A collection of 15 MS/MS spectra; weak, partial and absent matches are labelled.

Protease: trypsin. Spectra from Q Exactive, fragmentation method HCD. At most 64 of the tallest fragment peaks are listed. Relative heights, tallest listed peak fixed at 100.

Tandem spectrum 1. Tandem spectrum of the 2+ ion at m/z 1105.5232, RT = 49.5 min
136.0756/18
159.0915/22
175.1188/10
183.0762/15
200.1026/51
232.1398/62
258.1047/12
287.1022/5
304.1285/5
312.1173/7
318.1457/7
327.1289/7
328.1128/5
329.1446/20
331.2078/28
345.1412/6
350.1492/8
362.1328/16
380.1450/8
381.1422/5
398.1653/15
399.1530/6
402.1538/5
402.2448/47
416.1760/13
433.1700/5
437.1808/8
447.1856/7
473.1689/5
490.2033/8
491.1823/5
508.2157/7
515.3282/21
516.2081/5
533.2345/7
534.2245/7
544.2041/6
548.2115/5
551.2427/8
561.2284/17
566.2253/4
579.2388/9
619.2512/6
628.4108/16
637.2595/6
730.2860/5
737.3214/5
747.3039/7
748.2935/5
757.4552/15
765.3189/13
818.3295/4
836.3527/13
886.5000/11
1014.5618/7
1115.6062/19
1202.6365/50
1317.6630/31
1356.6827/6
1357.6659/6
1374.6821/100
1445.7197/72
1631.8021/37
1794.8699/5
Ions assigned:
mz,ion
175.1188,y1 +R
232.1398,y2 +G
331.2078,y3 +V
402.2448,y4 +A
515.3282,y5 +L
628.4108,y6 +L
757.4552,y7 +E
886.5000,y8 +E
1014.5618,y9 +Q
1115.6062,y10 +T
1202.6365,y11 +S
1317.6630,y12 +N[Deamidated]
1374.6821,y13 +G
1445.7197,y14 +A
1631.8021,y15 +W
1794.8699,y16 +Y
200.1026,b2 +AQ
329.1446,b3 +E
416.1760,b4 +S
579.2388,b5 +Y
765.3189,b6 +W
836.3527,b7 +A
1356.6827,y13-H2O
1357.6659,y13-NH3
183.0762,b2-NH3
312.1173,b3-NH3
398.1653,b4-H2O
399.1530,b4-NH3
561.2284,b5-H2O
747.3039,b6-H2O
748.2935,b6-NH3
551.2427,a5
737.3214,a6
327.1289,internal QES-H2O
345.1412,internal QES
350.1492,internal YW
362.1328,internal ESY-H2O
380.1450,internal ESY
437.1808,internal SYW
508.2157,internal SYWA
566.2253,internal ESYW
136.0756,Imm-Y
159.0915,Imm-W
Candidate: AQESYWAGN[Deamidated]STQEELLAVGR
Conf.: 99%
Theoretical neutral mass: 2209.0287 Da
Intensity explained: 87%
Residues whose order the peaks leave open: A1-Q2

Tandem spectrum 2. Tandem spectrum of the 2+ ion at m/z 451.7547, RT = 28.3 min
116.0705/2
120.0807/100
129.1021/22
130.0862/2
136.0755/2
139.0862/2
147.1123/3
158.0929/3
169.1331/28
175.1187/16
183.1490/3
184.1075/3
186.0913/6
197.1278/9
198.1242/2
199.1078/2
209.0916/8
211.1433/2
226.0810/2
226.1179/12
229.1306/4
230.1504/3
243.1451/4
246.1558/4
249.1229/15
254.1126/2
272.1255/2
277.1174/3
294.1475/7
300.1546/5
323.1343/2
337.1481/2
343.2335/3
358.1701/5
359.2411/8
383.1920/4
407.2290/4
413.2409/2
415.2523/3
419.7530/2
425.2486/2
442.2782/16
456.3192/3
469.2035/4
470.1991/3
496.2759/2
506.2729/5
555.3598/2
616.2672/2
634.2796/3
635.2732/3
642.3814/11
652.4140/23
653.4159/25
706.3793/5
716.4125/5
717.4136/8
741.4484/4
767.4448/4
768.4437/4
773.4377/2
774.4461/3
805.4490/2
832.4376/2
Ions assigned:
mz,ion
147.1123,y1 +K
294.1475,y2 +M[Oxidation]
407.2290,y3 +L
706.3793,y6 +ADI
805.4490,y7 +V
197.1278,b2 +PV
383.1920,b4 +AD
496.2759,b5 +I
129.1021,y1-H2O
130.0862,y1-NH3
230.1504,y2-CH4SO
343.2335,y3-CH4SO
456.3192,y4-CH4SO
642.3814,y6-CH4SO
741.4484,y7-CH4SO
169.1331,a2
419.7530,parent-CH4SO++
Candidate: PVADILM[Oxidation]K
Conf.: 90%
Theoretical neutral mass: 901.4943 Da
Intensity explained: 25%
Residues whose order the peaks leave open: A3-D4

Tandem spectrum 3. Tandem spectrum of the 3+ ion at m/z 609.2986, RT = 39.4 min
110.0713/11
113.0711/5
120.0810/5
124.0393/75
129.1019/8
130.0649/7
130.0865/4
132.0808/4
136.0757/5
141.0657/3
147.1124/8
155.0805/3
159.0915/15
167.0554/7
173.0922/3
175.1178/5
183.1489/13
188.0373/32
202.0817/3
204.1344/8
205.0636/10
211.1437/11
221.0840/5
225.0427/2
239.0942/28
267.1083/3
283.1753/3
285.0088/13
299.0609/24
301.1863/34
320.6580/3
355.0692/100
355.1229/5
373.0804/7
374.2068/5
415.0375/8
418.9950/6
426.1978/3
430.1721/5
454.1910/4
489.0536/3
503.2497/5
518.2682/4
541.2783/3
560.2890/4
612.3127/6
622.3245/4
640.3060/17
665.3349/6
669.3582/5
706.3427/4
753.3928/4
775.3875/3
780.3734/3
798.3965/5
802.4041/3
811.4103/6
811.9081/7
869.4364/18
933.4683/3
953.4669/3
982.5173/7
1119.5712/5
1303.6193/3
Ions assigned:
mz,ion
147.1124,y1 +K
204.1344,y2 +G
301.1863,y3 +P
669.3582,y7
798.3965,y8 +E
869.4364,y9 +A
982.5173,y10 +I
1119.5712,y11 +H
560.2890,y11++
706.3427,y13++ +YE
811.4103,y15++ +PL
541.2783,y15+++
205.0636,b2 +GM[Oxidation]
129.1019,y1-H2O
130.0865,y1-NH3
283.1753,y3-H2O
802.4041,y15-H2O++
141.0657,b2-CH4SO
1303.6193,b12-CH4SO
374.2068,internal PLY
430.1721,internal YEH
503.2497,internal PLYE
640.3060,internal PLYEH
753.3928,internal PLYEHI
110.0713,Imm-H
136.0757,Imm-Y
811.9081,y15++ 13C
Candidate: GM[Oxidation]PLYEHIAELN[Ammonia-loss]GTPGK
Conf.: 70%

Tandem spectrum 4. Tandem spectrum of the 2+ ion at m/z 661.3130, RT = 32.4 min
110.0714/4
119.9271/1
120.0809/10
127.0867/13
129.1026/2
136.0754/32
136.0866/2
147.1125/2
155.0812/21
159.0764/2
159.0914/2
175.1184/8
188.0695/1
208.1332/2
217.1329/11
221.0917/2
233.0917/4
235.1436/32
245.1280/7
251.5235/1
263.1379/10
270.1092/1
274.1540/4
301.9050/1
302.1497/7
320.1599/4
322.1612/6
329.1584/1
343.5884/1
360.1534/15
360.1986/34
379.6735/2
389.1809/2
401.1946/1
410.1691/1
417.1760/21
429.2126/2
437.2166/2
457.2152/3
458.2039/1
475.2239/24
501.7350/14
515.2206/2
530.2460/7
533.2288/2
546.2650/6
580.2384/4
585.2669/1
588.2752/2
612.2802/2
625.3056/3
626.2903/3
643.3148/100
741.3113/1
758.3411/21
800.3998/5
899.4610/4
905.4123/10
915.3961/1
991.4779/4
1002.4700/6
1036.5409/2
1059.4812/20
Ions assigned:
mz,ion
175.1184,y1 +R
360.1986,y3 +GQ
475.2239,y4 +N[Deamidated]
546.2650,y5 +A
643.3148,y6 +P
322.1612,y6++
758.3411,y7 +D
379.6735,y7++
905.4123,y8 +F
1002.4700,y9 +P
501.7350,y9++
1059.4812,y10 +G
530.2460,y10++
263.1379,b2 +VY
320.1599,b3 +G
457.2152,y4-H2O
458.2039,y4-NH3
626.2903,y6-NH3
741.3113,y7-NH3
245.1280,b2-H2O
302.1497,b3-H2O
235.1436,a2
127.0867,internal GP-CO
155.0812,internal GP
221.0917,internal YG
360.1534,internal PFD
417.1760,internal GPFD
120.0809,Imm-F
136.0754,Imm-Y
Candidate: VYGPFDPAN[Deamidated]GQR
Conf.: 98%
Theoretical neutral mass: 1320.6099 Da
Intensity explained: 84%
Residues whose order the peaks leave open: V1-Y2, G10-Q11

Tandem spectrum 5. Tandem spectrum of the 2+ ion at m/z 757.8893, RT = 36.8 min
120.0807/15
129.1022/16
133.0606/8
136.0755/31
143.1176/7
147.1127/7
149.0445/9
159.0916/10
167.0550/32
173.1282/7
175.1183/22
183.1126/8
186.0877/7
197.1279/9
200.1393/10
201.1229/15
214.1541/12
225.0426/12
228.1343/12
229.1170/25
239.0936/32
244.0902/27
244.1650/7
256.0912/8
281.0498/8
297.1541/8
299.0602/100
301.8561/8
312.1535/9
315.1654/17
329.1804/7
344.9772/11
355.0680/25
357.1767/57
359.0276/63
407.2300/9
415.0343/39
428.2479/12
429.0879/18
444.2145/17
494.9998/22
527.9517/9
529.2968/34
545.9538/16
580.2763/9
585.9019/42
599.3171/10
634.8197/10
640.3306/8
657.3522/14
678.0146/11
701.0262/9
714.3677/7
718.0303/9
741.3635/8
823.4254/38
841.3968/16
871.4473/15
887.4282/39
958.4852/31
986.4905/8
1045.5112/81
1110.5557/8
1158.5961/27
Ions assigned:
mz,ion
147.1127,y1 +K
315.1654,y3 +N[Ammonia-loss]A
428.2479,y4 +L
529.2968,y5 +T
657.3522,y6 +Q
871.4473,y8 +DV
958.4852,y9 +S
1045.5112,y10 +S
1158.5961,y11 +L
229.1170,b2 +ID
357.1767,b3 +Q
986.4905,b9
129.1022,y1-H2O
200.1393,y2-H2O
297.1541,y3-H2O
640.3306,y6-NH3
634.8197,y12-H2O++
841.3968,b8-NH3
201.1229,a2
329.1804,a3
312.1535,internal TLN[Ammonia-loss]
Candidate: IDQLSSDVQTLN[Ammonia-loss]AK
Conf.: 60%

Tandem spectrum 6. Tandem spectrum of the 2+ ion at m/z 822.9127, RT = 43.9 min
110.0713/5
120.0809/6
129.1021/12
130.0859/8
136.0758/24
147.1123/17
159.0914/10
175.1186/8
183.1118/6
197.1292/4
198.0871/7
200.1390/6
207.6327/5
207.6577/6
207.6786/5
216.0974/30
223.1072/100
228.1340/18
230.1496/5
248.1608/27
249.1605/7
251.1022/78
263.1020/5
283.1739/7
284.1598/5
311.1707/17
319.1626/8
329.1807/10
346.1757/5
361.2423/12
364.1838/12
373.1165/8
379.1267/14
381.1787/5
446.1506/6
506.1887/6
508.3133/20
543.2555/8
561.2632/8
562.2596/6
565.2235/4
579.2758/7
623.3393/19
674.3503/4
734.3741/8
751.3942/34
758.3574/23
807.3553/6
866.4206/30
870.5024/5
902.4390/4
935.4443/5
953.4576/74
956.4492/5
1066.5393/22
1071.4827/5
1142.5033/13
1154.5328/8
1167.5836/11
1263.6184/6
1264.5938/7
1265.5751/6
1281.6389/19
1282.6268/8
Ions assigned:
mz,ion
147.1123,y1 +K
248.1608,y2 +T
361.2423,y3 +I
508.3133,y4 +F
623.3393,y5 +D
751.3942,y6 +Q
866.4206,y7 +N[Deamidated]
953.4576,y8 +S
1066.5393,y9 +L
1167.5836,y10 +T
1281.6389,y11 +N
251.1022,b2 +SY
364.1838,b3 +I
579.2758,b5 +NT
129.1021,y1-H2O
130.0859,y1-NH3
230.1496,y2-H2O
734.3741,y6-NH3
935.4443,y8-H2O
1263.6184,y11-H2O
1264.5938,y11-NH3
346.1757,b3-H2O
561.2632,b5-H2O
562.2596,b5-NH3
674.3503,b6-H2O
223.1072,a2
198.0871,internal NT-H2O
200.1390,internal IN-CO
216.0974,internal NT
228.1340,internal IN
263.1020,internal DF
311.1707,internal INT-H2O
329.1807,internal INT
446.1506,internal SN[Deamidated]QD
506.1887,internal N[Deamidated]QDF
120.0809,Imm-F
136.0758,Imm-Y
Candidate: SYINTLSN[Deamidated]QDFITK
Conf.: 98%
Theoretical neutral mass: 1643.8043 Da
Intensity explained: 78%
Residues whose order the peaks leave open: S1-Y2

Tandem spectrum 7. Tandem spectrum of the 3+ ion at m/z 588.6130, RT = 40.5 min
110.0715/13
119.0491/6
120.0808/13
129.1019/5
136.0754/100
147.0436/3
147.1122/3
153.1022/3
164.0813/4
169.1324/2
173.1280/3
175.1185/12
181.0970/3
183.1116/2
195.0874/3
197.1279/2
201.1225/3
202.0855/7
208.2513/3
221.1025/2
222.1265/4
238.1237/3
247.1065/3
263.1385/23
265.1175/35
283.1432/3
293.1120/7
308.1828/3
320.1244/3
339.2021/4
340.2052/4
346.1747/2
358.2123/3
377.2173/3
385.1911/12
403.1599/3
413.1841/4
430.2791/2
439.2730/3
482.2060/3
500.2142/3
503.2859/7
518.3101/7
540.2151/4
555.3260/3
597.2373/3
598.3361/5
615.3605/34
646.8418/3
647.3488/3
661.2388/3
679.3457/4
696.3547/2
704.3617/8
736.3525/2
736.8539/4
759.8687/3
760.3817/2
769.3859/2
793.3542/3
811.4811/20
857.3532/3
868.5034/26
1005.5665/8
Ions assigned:
mz,ion
175.1185,y1 +R
518.3101,y4 +PFV
615.3605,y5 +P
308.1828,y5++
811.4811,y7 +PV
868.5034,y8 +G
1005.5665,y9 +H
503.2859,y9++
736.3525,y13++
293.1120,b2 +YE
598.3361,y5-NH3
704.3617,y13-CH4SO++
265.1175,a2
169.1324,internal PV-CO
195.0874,internal HG
197.1279,internal PV
320.1244,internal N[Deamidated]GF
110.0715,Imm-H
120.0808,Imm-F
136.0754,Imm-Y
736.8539,y13++ 13C
Candidate: YEN[Deamidated]GFM[Oxidation]HGPVPPFVR
Conf.: 90%
Theoretical neutral mass: 1762.8137 Da
Intensity explained: 65%
Residues whose order the peaks leave open: Y1-E2, N3-M6, P9-V10, P12-V14

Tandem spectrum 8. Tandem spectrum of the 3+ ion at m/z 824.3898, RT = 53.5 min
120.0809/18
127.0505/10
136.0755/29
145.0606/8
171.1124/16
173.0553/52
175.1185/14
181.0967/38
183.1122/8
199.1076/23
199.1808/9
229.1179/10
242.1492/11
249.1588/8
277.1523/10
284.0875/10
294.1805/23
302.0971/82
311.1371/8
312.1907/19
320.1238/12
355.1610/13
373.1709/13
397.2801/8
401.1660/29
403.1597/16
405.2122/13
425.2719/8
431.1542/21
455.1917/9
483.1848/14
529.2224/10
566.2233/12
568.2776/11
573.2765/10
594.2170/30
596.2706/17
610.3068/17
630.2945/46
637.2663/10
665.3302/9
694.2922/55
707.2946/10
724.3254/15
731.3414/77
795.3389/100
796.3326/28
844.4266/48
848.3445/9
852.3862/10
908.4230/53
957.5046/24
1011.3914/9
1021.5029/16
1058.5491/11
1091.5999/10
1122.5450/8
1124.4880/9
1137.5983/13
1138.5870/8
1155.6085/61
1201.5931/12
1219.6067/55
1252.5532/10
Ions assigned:
mz,ion
175.1185,y1 +R
637.2663,y5
694.2922,y6 +G
795.3389,y7 +T
908.4230,y8 +I
1021.5029,y9 +L
1122.5450,y10 +T
1219.6067,y11 +P
610.3068,y11++
173.0553,b2 +GD
302.0971,b3 +E
401.1660,b4 +V
529.2224,b5 +Q
848.3445,b8 +N[Deamidated]GF
1124.4880,b10 +YL
1252.5532,b11 +Q
573.2765,y5-CH4SO
630.2945,y6-CH4SO
731.3414,y7-CH4SO
844.4266,y8-CH4SO
957.5046,y9-CH4SO
1058.5491,y10-CH4SO
1155.6085,y11-CH4SO
1201.5931,y11-H2O
665.3302,y12-H2O++
284.0875,b3-H2O
145.0606,a2
373.1709,a4
171.1124,internal PT-CO
181.0967,internal PT-H2O
199.1076,internal PT
229.1179,internal EV
242.1492,internal LQ
249.1588,internal YL-CO
277.1523,internal YL
294.1805,internal PTL-H2O
311.1371,internal FY
312.1907,internal PTL
320.1238,internal N[Deamidated]GF
405.2122,internal YLQ
425.2719,internal PTLI
483.1848,internal N[Deamidated]GFY
120.0809,Imm-F
136.0755,Imm-Y
Candidate: GDEVQN[Deamidated]GFYLQPTLITGNNSM[Oxidation]R
Conf.: 95%
Theoretical neutral mass: 2470.1435 Da
Intensity explained: 81%
Residues whose order the peaks leave open: G1-D2, N6-F8, Y9-L10, N18-M21

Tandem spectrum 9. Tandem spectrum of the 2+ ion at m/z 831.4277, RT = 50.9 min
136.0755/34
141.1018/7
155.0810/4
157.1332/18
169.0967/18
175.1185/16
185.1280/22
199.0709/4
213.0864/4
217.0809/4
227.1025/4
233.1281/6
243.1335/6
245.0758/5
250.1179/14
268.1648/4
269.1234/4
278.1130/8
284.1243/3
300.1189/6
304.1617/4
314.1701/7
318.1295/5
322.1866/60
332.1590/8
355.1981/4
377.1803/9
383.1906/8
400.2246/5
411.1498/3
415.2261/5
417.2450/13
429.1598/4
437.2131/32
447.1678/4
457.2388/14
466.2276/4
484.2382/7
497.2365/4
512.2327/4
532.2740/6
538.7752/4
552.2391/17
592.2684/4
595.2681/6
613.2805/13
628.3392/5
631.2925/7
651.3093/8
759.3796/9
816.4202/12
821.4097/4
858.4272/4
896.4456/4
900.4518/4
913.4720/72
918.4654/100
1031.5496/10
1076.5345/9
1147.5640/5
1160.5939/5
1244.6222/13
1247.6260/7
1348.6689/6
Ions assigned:
mz,ion
175.1185,y1 +R
322.1866,y2 +F
437.2131,y3 +D
552.2391,y4 +N[Deamidated]
651.3093,y5 +V
821.4097,y7 +GI
918.4654,y8 +P
1031.5496,y9 +I
1160.5939,y10 +E
1247.6260,y11 +S
1348.6689,y12 +T
185.1280,b2 +AL
314.1701,b3 +E
631.2925,b6 +TSE
900.4518,y8-H2O
484.2382,b5-H2O
613.2805,b6-H2O
157.1332,a2
155.0810,internal PG
199.0709,internal SE-H2O
217.0809,internal SE
243.1335,internal LE
268.1648,internal IPG
300.1189,internal ETS-H2O
318.1295,internal ETS
447.1678,internal ETSE
Candidate: ALETSEIPGIVN[Deamidated]DFR
Conf.: 99%
Theoretical neutral mass: 1660.8308 Da
Intensity explained: 52%
Residues whose order the peaks leave open: A1-L2, G9-I10

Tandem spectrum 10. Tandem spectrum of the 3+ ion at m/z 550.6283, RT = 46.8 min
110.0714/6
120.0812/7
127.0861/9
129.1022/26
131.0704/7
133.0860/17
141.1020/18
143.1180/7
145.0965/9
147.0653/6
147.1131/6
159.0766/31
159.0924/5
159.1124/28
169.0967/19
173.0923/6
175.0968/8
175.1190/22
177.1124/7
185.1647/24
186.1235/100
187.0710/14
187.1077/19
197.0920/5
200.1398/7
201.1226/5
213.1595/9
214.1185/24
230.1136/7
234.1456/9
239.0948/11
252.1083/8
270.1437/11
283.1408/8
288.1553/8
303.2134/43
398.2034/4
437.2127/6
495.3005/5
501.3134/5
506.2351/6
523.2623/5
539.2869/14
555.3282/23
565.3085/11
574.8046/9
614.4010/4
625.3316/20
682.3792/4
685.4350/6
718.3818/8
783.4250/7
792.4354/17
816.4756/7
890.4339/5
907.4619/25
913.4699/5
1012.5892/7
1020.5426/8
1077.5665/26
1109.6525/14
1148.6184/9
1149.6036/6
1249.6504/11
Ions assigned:
mz,ion
175.1190,y1 +R
303.2134,y2 +K
565.3085,y4 +FD
792.4354,y6 +NL
907.4619,y7 +D
1020.5426,y8 +I
1077.5665,y9 +G
539.2869,y9++
574.8046,y10++ +A
1249.6504,y11 +T
625.3316,y11++
718.3818,y13++ +SV
214.1185,b2 +NV
890.4339,y7-NH3
197.0920,b2-NH3
283.1408,b3-H2O
186.1235,a2
145.0965,internal TA-CO
159.1124,internal VS-CO
169.0967,internal VS-H2O
173.0923,internal TA
187.1077,internal VS
201.1226,internal VT
230.1136,internal TAG
270.1437,internal SVT-H2O
288.1553,internal SVT
120.0812,Imm-F
Candidate: NVSVTAGIDNLFDKR via the M+1 peak
Conf.: 99%
Theoretical neutral mass: 1647.8580 Da
Intensity explained: 57%
Residues whose order the peaks leave open: N1-V2, S3-V4, N10-L11, F12-D13

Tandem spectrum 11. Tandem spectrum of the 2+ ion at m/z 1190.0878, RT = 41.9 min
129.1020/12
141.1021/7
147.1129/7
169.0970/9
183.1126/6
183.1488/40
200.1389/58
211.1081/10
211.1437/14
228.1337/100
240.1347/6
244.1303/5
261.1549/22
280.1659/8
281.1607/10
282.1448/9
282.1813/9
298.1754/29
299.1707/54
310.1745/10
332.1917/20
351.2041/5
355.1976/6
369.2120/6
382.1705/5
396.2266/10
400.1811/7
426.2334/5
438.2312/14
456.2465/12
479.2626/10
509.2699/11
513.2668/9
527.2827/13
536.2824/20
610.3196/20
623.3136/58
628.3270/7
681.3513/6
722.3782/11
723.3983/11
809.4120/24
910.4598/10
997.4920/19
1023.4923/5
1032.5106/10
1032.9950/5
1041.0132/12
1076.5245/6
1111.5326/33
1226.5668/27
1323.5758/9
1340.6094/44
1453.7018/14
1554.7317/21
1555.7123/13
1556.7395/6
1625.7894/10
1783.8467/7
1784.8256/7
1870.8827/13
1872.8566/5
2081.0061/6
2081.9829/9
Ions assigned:
mz,ion
147.1129,y1 +K
261.1549,y2 +N
332.1917,y3 +A
479.2626,y4 +F
536.2824,y5 +G
623.3136,y6 +S
722.3782,y7 +V
809.4120,y8 +S
910.4598,y9 +T
997.4920,y10 +S
1111.5326,y11 +N
1226.5668,y12 +N[Deamidated]
1340.6094,y13 +N
1453.7018,y14 +I
1554.7317,y15 +T
1625.7894,y16 +A
1783.8467,y18 +GT
1870.8827,y19 +S
2081.0061,y21 +PI
1041.0132,y21++
1076.5245,y22++ +A
228.1337,b2 +NI
299.1707,b3 +A
396.2266,b4 +P
129.1020,y1-H2O
244.1303,y2-NH3
1323.5758,y13-NH3
1032.5106,y21-NH3++
211.1081,b2-NH3
281.1607,b3-H2O
282.1448,b3-NH3
200.1389,a2
141.1021,internal AP-CO
169.0970,internal AP
183.1488,internal PI-CO
211.1437,internal PI
280.1659,internal PIS-H2O
282.1813,internal IAP
298.1754,internal PIS
355.1976,internal PISG
369.2120,internal APIS
456.2465,internal PISGT
527.2827,internal PISGTA
Candidate: NIAPISGTATINN[Deamidated]NSTSVSGFANK
Conf.: 90%
Theoretical neutral mass: 2378.1714 Da
Intensity explained: 83%
Residues whose order the peaks leave open: N1-I2, G7-T8

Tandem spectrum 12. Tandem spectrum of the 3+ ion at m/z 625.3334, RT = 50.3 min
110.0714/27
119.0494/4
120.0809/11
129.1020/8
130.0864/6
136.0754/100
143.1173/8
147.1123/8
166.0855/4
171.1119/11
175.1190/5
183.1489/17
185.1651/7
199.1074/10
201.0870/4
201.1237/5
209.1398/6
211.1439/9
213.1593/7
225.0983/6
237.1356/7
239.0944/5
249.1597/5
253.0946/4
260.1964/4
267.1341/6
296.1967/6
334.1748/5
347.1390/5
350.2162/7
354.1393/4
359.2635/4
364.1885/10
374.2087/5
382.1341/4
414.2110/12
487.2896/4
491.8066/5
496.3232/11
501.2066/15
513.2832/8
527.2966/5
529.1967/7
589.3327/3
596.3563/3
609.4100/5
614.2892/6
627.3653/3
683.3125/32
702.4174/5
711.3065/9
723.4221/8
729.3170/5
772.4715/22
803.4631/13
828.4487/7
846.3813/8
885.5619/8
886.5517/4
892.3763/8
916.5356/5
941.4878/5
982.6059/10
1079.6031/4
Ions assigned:
mz,ion
147.1123,y1 +K
260.1964,y2 +L
359.2635,y3 +V
496.3232,y4 +H
609.4100,y5 +L
772.4715,y6 +Y
885.5619,y7 +I
982.6059,y8 +P
491.8066,y8++
225.0983,b2 +HS
354.1393,b3 +E
501.2066,b4 +F
614.2892,b5 +I
729.3170,b6 +S[Formyl]
892.3763,b7 +Y
129.1020,y1-H2O
130.0864,y1-NH3
711.3065,b6-H2O
183.1489,internal PI-CO
185.1651,internal VL-CO
209.1398,internal HV-CO
211.1439,internal PI
213.1593,internal VL
237.1356,internal HV
350.2162,internal LHV
374.2087,internal YPI
414.2110,internal YLH
487.2896,internal PIYL
513.2832,internal YLHV
527.2966,internal IYLH
723.4221,internal PIYLHV
110.0714,Imm-H
120.0809,Imm-F
136.0754,Imm-Y
Candidate: HSEFIS[Formyl]YPIYLHVLK
Conf.: 90%
Theoretical neutral mass: 1872.9774 Da
Intensity explained: 66%
Residues whose order the peaks leave open: H1-S2

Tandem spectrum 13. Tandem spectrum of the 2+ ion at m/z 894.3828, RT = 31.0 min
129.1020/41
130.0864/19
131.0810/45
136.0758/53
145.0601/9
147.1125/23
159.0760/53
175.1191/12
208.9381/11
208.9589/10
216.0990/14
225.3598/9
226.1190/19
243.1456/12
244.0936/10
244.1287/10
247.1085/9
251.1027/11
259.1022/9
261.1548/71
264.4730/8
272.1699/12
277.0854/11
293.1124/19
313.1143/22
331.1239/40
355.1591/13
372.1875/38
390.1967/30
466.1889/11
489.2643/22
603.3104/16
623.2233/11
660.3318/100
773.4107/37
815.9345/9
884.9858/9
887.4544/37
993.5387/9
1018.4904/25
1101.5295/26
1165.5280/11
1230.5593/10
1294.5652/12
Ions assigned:
mz,ion
147.1125,y1 +K
261.1548,y2 +N
390.1967,y3 +E
489.2643,y4 +V
603.3104,y5 +N
660.3318,y6 +G
773.4107,y7 +I
887.4544,y8 +N
1018.4904,y9 +M
1165.5280,y10 +M[Oxidation]
1294.5652,y11 +E
159.0760,b2 +SA
216.0990,b3 +G
331.1239,b4 +D
623.2233,b6 +YE
129.1020,y1-H2O
130.0864,y1-NH3
243.1456,y2-H2O
244.1287,y2-NH3
372.1875,y3-H2O
1101.5295,y10-CH4SO
313.1143,b4-H2O
131.0810,a2
244.0936,internal EN
277.0854,internal EM[Oxidation]
293.1124,internal YE
136.0758,Imm-Y
Candidate: SAGDYEM[Oxidation]MNIGNVENK
Conf.: 98%
Theoretical neutral mass: 1786.7502 Da
Intensity explained: 82%
Residues whose order the peaks leave open: S1-A2

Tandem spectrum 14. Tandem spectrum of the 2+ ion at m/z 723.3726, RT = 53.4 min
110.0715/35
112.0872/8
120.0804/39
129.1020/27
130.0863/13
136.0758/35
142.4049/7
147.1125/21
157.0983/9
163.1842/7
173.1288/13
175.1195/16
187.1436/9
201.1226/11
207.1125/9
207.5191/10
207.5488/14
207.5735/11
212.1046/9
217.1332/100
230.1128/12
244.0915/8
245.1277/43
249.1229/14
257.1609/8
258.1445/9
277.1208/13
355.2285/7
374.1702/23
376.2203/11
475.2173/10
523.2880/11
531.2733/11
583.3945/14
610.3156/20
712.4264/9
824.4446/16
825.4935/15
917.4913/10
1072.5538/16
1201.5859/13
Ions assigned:
mz,ion
147.1125,y1 +K
376.2203,y3 +TQ
523.2880,y4 +F
610.3156,y5 +S
824.4446,y7 +TL
1072.5538,y9 +TF
1201.5859,y10 +E
245.1277,b2 +PF
374.1702,b3 +E
475.2173,b4 +T
129.1020,y1-H2O
130.0863,y1-NH3
257.1609,y2-H2O
258.1445,y2-NH3
217.1332,a2
173.1288,internal LS-CO
201.1226,internal LS
212.1046,internal TQ-H2O
230.1128,internal TQ
249.1229,internal TF
120.0804,Imm-F
Candidate: PFETFTLSFTQK
Conf.: 99%
Theoretical neutral mass: 1444.7238 Da
Intensity explained: 63%
Residues whose order the peaks leave open: P1-F2, T6-L7, T10-Q11

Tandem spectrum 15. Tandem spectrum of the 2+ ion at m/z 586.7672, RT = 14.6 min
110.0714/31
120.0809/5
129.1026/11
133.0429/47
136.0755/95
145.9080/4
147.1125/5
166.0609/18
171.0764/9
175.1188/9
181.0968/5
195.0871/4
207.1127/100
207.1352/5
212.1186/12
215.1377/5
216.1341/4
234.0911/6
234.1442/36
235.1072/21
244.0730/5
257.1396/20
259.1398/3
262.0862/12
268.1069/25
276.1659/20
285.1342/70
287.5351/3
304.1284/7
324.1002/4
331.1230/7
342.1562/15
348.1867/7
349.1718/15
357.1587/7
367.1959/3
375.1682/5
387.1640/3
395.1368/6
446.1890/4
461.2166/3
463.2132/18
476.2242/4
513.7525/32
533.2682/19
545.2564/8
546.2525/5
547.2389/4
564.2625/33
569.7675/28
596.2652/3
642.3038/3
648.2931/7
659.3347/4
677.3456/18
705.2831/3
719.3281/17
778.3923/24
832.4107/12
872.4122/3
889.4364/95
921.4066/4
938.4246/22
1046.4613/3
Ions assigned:
mz,ion
147.1125,y1 +K
234.1442,y2 +S
349.1718,y3 +N[Deamidated]
463.2132,y4 +N
564.2625,y5 +T
677.3456,y6 +L
778.3923,y7 +T
938.4246,y8 +C[Carbamidomethyl]
235.1072,b2 +AY
395.1368,b3 +C[Carbamidomethyl]
129.1026,y1-H2O
216.1341,y2-H2O
446.1890,y4-NH3
546.2525,y5-H2O
547.2389,y5-NH3
659.3347,y6-H2O
207.1127,a2
331.1230,internal TNN[Deamidated]
357.1587,internal C[Carbamidomethyl]TL-H2O
375.1682,internal C[Carbamidomethyl]TL
133.0429,Imm-C(cam)
136.0755,Imm-Y
Candidate: AYC[Carbamidomethyl]TLTNN[Deamidated]SK
Conf.: 90%
Not ruled out: AYC[Carbamidomethyl]TLTN[Deamidated]NSK [5%]
The fragments leave the site open.
Theoretical neutral mass: 1171.5179 Da
Intensity explained: 47%
Residues whose order the peaks leave open: A1-Y2